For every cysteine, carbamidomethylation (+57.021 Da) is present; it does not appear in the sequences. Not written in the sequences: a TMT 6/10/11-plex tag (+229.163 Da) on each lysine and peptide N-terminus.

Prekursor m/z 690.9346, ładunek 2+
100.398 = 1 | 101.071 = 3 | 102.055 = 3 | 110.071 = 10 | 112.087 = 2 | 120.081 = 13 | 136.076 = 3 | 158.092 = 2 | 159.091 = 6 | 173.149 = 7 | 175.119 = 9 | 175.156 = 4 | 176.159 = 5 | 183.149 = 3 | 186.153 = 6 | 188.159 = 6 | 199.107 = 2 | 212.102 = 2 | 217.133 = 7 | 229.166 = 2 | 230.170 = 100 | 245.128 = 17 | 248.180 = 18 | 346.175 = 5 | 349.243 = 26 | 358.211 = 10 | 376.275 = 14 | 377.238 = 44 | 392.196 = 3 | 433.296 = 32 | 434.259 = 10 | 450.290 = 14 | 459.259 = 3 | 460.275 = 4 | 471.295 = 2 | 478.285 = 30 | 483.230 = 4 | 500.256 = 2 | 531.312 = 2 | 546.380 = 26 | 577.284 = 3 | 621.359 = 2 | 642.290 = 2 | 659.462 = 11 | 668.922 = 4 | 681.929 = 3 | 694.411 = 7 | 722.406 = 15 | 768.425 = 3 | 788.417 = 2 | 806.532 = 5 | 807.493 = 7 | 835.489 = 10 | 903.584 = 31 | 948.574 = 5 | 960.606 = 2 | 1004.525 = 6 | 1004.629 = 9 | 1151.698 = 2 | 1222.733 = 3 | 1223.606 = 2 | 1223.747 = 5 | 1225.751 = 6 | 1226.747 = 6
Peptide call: FTPFILGK
Match confidence: 99%
Modifications: only the fixed ones
Formula: C63[13C]8H111N11[15N]2O14
Theoretical neutral mass: 1379.8583 Da
Explained intensity: 74%
Bonds covered: 7 of 7
Protein: Ephrin-A1 (Efna1, P52793)
Ions assigned: 120.081 = imm. F | 199.107 = int TP | 217.133 = int PF-CO | 230.170 = cleaved tag | 245.128 = int PF | 346.175 = int TPF | 349.243 = a1 | 358.211 = int PFI | 376.275 = y1 | 377.238 = b1 | 433.296 = y2 | 450.290 = a2 | 459.259 = int TPFI | 460.275 = b2-H2O | 471.295 = int PFIL | 478.285 = b2 | 546.380 = y3 | 659.462 = y4 | 681.929 = precursor-H2O²⁺ | 694.411 = a4 | 722.406 = b4 | 806.532 = y5 | 807.493 = a5 | 835.489 = b5 | 903.584 = y6 | 948.574 = b6 | 1004.629 = y7

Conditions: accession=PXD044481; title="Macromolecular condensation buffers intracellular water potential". Biological source: Mus musculus. The sample: material: primary lung fibroblasts; tmt channels: control, hypoosmotic, hyperosmotic, low temperature, high temperature (duplicates) mixed in one run. Proteins were proteolysed with trypsin. Recorded with HCD fragmentation (instrument: Q Exactive).